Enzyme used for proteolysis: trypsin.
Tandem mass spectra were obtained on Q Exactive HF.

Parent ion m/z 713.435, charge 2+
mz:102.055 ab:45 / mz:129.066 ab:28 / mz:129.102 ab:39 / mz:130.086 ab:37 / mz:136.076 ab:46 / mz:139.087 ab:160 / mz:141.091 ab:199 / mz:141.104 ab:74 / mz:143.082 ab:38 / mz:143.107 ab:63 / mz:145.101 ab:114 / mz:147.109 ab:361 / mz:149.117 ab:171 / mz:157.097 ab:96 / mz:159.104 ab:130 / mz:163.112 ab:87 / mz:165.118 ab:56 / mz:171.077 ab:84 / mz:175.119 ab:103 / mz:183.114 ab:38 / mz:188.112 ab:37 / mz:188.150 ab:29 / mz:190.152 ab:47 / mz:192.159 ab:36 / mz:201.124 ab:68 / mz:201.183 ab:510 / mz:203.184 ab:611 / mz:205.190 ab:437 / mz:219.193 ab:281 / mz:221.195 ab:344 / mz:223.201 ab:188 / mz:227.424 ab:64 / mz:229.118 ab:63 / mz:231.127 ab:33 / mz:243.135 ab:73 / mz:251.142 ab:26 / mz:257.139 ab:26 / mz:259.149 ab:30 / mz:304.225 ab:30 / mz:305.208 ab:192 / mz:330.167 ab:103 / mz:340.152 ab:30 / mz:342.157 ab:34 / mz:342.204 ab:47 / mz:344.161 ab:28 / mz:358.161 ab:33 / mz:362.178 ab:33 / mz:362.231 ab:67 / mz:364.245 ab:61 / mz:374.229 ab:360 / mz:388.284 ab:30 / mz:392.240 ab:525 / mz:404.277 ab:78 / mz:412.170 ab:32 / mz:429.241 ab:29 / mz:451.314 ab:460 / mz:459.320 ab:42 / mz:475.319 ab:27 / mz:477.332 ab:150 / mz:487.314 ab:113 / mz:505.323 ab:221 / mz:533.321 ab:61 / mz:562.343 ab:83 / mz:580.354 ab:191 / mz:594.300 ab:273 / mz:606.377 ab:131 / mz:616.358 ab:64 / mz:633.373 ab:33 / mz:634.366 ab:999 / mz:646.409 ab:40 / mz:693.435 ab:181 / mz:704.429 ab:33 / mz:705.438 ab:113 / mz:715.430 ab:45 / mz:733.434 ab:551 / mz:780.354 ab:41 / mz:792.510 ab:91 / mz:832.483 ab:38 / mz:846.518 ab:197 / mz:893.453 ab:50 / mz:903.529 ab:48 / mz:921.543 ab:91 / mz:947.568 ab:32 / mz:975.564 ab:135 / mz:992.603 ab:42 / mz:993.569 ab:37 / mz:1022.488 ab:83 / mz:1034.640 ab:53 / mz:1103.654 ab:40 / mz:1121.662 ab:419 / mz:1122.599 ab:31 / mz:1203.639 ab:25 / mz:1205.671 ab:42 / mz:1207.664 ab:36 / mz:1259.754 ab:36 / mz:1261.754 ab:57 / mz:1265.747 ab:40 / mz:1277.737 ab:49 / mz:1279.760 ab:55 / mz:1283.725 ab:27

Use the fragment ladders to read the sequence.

The precursor m/z of 713.435 at charge 2+ translates to a neutral mass of 1424.855 Da.

y series (read from the C-terminus; start 19.018, water plus a proton):
y1 451.314: +432.296 = K(+304.21)
y2 580.354: +129.040 = E
y3 693.435: +113.081 = L/I
y4 792.510: +99.075 = V
y5 921.543: +129.033 = E
y6 1034.640: +113.097 = L/I
Gap from the last y ion to MH+: 391.22 = S with the terminal +304.21

The b series is read from the N-terminus and starts from a proton (1.007):
b1 392.240: +391.233 = S with the terminal +304.21
b2 505.323: +113.083 = L/I
b3 634.366: +129.043 = E
b4 733.434: +99.068 = V
b5 846.518: +113.084 = L/I
b6 975.564: +129.046 = E
Subtract the last b ion from the whole peptide (MH+, less water): 432.29 = K(+304.21)

The match is the peptide (itraq8)-SIEVIEK(itraq8). Its calculated mass is 1424.870 Da. Caveat: nothing in these steps tells L from I.

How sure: very high
Marked peaks: 102.055 is imm E, 305.208 is whole tag, 364.245 is a1, 392.240 is b1, 451.314 is y1, 477.332 is a2, 487.314 is b2-H2O, 505.323 is b2, 562.343 is y2-H2O, 580.354 is y2, 606.377 is a3, 616.358 is b3-H2O, 634.366 is b3, 693.435 is y3, 704.429 is p-H2O++, 705.438 is a4, 715.430 is b4-H2O, 733.434 is b4, 792.510 is y4, 846.518 is b5, 903.529 is y5-H2O, 921.543 is y5, 947.568 is a6, 975.564 is b6, 1034.640 is y6